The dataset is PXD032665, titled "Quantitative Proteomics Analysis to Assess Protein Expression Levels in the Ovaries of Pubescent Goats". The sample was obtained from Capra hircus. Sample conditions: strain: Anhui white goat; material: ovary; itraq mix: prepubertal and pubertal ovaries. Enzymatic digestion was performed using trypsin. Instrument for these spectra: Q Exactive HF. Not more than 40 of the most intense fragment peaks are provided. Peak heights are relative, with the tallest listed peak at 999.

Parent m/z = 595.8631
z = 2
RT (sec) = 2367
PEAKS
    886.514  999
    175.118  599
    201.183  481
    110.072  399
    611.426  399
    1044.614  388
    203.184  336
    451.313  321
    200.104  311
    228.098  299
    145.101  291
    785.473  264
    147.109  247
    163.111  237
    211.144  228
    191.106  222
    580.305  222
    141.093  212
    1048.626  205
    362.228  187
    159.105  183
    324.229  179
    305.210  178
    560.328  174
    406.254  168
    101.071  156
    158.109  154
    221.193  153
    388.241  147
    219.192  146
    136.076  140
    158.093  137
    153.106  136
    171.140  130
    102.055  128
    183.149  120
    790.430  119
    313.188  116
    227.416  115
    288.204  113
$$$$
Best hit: (itraq8)-TC(pam)PLLLR
Match probability: 90%
Monoisotopic mass: 1189.7160 Da; Error: -3.6 ppm; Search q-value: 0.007; Residues the ladder does not order: P3-L4
Peak identities: 175.118 = y1; 288.204 = y2; 611.426 = y5; 785.473 = y6; 406.254 = b1; 580.305 = b2; 790.430 = b4; 158.093 = y1-NH3; 324.229 = internal-PLL; 305.210 = intact tag